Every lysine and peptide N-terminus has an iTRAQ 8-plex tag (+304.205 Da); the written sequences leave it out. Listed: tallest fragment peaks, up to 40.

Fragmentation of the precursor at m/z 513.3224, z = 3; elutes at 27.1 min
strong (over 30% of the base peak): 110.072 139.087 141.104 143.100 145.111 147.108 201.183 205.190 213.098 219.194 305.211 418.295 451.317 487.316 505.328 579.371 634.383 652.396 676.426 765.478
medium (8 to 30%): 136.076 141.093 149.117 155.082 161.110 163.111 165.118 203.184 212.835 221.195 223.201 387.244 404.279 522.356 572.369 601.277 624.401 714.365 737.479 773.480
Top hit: ISFLPPGAK (very strong, 99%)
Modifications: only the fixed ones; Chemical formula: C59[13C]14H120N16[15N]2O17; Calculated monoisotopic mass: 1536.9489 Da; Share of listed intensity explained: 49%; Bonds covered: 8 of 8; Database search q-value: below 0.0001; Source protein: Syntaxin binding protein 6 (amisyn), like (A0A3Q1EUI0); Protein's organism: Acanthochromis polyacanthus; Observed mass: 1536.945 Da; Residues the ladder does not order: none
Ions assigned:
155.082	PG internal
305.211	tag ion
387.244	y5++
418.295	b1+
451.317	y1+
487.316	b2-H2O+
505.328	b2+
522.356	y2+
579.371	y3+
624.401	a3+
634.383	b3-H2O+
652.396	b3+
676.426	y4+
737.479	a4+
765.478	b4+
773.480	y5+

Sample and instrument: Sample organism: Acanthochromis polyacanthus. The sample: material: whole brain; time: juvenile, 5 weeks old; extract: protein, tryptic peptides, SCX fractionated; mixed channels: control and elevated CO2 (short-term, long-term, inter-generational) for sensitive and tolerant parental phenotypes. enzyme=trypsin. For these measurements the instrument was Q Exactive HF.